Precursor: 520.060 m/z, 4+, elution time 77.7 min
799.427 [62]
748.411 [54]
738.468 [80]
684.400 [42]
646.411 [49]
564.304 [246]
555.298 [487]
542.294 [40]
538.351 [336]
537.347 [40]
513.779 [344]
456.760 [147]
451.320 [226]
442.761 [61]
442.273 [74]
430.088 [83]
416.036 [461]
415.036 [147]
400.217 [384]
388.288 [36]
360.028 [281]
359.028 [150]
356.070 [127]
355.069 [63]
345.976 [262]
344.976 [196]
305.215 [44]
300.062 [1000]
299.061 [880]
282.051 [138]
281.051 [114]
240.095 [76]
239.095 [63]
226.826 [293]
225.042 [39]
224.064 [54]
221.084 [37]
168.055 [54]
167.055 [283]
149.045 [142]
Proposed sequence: [+304.2071]-HLEDLNTLVSLSK[+304.2071] 99%
Elemental formula: C80[13C]14H159N19[15N]4O28; Explained intensity: 33%; Backbone bonds with an ion: 9 of 12; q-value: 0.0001; Protein: Glycine--tRNA ligase (glyQS, Q6MNT9); Neutral mass: 2076.211 Da; Order taken from the database: L2-E3, L8-V9, S10-L11
Explained peaks:
cleaved tag 305.215
b4++ 400.217
b1 442.273
y1 451.320
b5++ 456.760
b6++ 513.779
b2-H2O 537.347
y2 538.351
b7-H2O++ 555.298
b7++ 564.304
b3 684.400
y4 738.468
b4 799.427

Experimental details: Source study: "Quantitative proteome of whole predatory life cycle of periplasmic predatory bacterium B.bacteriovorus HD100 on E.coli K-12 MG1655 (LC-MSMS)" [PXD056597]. Derived from Bdellovibrio bacteriovorus HD100. Digestion protease: trypsin. The experiment used Orbitrap Fusion Lumos as its mass spectrometer.